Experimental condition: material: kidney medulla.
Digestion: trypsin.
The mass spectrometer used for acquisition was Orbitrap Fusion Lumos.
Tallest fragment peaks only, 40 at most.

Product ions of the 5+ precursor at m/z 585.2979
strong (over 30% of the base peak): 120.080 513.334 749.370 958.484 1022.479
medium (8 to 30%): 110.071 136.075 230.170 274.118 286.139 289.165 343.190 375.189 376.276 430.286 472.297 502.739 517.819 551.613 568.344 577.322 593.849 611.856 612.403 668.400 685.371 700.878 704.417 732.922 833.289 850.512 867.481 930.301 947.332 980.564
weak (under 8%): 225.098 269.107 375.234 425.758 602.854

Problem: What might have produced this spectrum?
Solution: MHDYDGNNLLDGLELSTAITHVHK[+229.1629]
Conf.: 0.99
Also possible: nothing close

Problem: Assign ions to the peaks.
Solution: [(513.33, "y2"), (110.07, "imm. H"), (376.28, "y1"), (611.86, "y9^2"), (612.40, "y3"), (230.17, "whole tag"), (136.08, "imm. Y"), (732.92, "y11^2"), (668.40, "y10^2"), (286.14, "internal-LDG"), (947.33, "b8"), (833.29, "b7"), (568.34, "y8^2"), (850.51, "y5"), (517.82, "y7^2"), (930.30, "b8-NH3"), (425.76, "y5^2"), (375.23, "y4^2"), (269.11, "b2"), (602.85, "y9-H2O^2")]

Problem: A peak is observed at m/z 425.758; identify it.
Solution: The m/z 425.758 peak is y5^2, meaning the last 5 residues (THVHK), charge 2+.

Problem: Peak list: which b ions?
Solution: b2, b7 and b8.